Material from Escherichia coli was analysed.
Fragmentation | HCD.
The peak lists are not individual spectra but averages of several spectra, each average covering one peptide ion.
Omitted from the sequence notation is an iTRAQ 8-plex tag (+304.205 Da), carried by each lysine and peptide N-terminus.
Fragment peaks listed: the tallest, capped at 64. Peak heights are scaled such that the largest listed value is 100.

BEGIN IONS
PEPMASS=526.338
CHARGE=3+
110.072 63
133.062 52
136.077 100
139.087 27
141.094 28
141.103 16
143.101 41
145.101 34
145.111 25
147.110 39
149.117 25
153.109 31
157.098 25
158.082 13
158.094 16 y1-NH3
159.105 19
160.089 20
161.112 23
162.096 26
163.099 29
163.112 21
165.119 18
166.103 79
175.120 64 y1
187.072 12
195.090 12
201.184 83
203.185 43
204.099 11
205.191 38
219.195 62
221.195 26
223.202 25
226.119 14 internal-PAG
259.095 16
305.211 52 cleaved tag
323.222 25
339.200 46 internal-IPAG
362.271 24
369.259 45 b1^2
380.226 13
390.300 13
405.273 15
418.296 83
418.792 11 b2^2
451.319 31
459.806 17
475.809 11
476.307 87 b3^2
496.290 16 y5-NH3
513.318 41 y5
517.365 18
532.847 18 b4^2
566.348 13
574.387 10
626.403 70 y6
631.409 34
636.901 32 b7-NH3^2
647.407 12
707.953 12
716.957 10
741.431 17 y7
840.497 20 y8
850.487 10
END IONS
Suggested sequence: KVDIPAGLR
Reliability: 99%
Monoisotopic mass: 1575.9922 Da
Share of listed intensity explained: 28%
Bonds covered: 5 of 8
Protein's organism: Escherichia coli
Order taken from the database: P5-L8